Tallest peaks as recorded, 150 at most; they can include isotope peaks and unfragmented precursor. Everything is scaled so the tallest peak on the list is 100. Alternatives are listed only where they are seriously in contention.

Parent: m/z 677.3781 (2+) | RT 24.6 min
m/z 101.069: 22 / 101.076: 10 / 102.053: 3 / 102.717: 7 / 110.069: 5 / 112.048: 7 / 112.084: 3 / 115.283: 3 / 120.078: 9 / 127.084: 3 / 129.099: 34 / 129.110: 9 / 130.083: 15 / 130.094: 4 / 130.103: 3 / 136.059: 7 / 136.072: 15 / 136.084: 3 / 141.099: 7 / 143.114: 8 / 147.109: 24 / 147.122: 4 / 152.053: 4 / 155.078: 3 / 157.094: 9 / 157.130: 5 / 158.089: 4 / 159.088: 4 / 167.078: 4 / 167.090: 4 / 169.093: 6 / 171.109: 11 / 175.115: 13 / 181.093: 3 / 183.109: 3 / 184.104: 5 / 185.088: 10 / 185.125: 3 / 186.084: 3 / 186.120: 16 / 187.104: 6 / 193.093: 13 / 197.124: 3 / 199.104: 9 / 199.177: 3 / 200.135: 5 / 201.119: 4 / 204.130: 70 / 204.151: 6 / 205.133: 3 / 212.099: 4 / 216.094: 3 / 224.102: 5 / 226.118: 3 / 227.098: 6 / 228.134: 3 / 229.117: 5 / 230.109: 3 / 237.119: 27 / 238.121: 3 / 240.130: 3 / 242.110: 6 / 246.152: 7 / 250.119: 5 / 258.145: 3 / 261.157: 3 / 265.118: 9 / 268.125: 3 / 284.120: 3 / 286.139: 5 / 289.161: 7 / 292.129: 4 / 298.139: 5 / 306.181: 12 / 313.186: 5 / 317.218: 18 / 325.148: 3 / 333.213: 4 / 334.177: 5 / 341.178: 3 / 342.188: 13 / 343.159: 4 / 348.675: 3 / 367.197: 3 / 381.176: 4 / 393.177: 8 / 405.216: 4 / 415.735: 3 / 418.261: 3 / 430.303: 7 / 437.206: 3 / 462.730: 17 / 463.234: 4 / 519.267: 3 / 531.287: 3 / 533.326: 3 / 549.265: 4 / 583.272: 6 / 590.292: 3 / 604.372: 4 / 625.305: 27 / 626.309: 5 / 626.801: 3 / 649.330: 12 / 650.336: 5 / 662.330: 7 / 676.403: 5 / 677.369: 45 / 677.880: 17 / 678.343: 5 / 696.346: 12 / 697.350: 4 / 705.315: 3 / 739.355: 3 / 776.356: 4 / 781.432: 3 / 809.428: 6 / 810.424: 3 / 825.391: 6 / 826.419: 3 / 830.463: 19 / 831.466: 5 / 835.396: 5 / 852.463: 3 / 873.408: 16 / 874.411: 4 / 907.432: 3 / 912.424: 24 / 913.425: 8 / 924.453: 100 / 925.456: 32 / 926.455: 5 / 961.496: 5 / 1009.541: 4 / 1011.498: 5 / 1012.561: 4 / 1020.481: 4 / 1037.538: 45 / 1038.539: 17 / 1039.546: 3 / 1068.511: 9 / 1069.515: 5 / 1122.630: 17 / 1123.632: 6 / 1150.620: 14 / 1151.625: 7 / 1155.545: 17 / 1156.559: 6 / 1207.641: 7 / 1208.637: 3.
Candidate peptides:
1) ANRPADALDLIGK (prob. 99%)
Modifications: none
Monoisotopic mass: 1352.7412 Da
Precursor error: +0.3 ppm
Share of listed intensity explained: 31%
Backbone bonds with an ion: 9 of 12
Measured neutral mass: 1352.742 Da
What each peak is: 186.084 -> b2; 317.218 -> y3; 342.188 -> b3; 348.675 -> b7^2+; 405.216 -> b8^2+; 430.303 -> y4; 462.730 -> b9^2+; 463.234 -> b9^2+ 13C; 519.267 -> b10^2+; 583.272 -> int(PADALD); 625.305 -> b6; 626.309 -> b6 13C; 696.346 -> b7; 697.350 -> b7 13C; 781.432 -> a8; 809.428 -> b8; 907.432 -> b9-NH3; 924.453 -> b9; 925.456 -> b9 13C; 926.455 -> b9 13C2; 1009.541 -> a10; 1012.561 -> y10; 1037.538 -> b10; 1038.539 -> b10 13C; 1039.546 -> b10 13C2; 1122.630 -> a11; 1123.632 -> a11 13C; 1150.620 -> b11; 1151.625 -> b11 13C; 1207.641 -> b12; 1208.637 -> b12 13C
Likely also present: TYQMPEATVSVK (2+, m/z 677.34): 265.118 -> b2; 333.213 -> y3; 393.177 -> b3; 533.326 -> y5; 830.463 -> y8; 961.496 -> y9

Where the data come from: Organism: Methylomonas sp. Sample conditions: strain: DH-1; material: cells; medium: nitrate mineral salts medium with 20% methane. The digest was prepared with trypsin. The spectra come from Q Exactive Plus, and fragmentation was by HCD.